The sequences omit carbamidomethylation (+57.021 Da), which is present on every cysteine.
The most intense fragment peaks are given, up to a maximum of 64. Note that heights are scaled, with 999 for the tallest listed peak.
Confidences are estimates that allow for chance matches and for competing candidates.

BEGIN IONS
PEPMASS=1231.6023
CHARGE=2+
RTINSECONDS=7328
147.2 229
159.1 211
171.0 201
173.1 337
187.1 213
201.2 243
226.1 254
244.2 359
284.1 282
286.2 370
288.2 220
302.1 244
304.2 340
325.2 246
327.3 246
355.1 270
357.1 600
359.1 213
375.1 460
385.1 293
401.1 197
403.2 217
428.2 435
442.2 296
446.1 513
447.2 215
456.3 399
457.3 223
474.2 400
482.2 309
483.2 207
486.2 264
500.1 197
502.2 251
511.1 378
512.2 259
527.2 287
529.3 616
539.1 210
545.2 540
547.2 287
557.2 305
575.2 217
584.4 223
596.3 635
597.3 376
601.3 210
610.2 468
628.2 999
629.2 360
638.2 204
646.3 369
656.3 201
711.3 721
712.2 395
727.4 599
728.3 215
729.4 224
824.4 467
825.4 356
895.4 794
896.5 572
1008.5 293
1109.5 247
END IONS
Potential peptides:
#1 VSDTAATVTGYADTTIALDNSTFK - very strong
Elemental formula: C106H168N26O41
Precursor error: +1.6 ppm
Intensity explained: 45%
Bonds covered: 14 of 23
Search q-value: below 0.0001
Precursor neutral mass: 2461.190 Da
Residues whose order the peaks leave open: V1-S2, V8-T14, S21-F23
Labelled peaks: 628.2 b7-H2O; 895.4 y8; 711.3 y6; 596.3 y5; 727.4 b8-H2O; 896.5 y8 isotope; 545.2 b6; 824.4 y7; 474.2 b5; 712.2 y6 isotope; 646.3 b7; 629.2 b7-H2O isotope; 482.2 y4; 385.1 b4-H2O; 1008.5 y9; 527.2 b6-H2O; 284.1 b3-H2O; 1109.5 y10; 302.1 b3; 147.2 y1; 403.2 b4; 728.3 b8-H2O isotope; 187.1 b2; 159.1 a2

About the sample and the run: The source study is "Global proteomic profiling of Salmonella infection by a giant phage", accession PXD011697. Sample species: Salmonella phage SPN3US. Experimental condition: material: cells; medium: M9CA medium with glucose. The digesting enzyme was trypsin. Note that the instrument was Orbitrap Fusion Lumos. Fragment masses are of low resolution, good to about 0.5 m/z.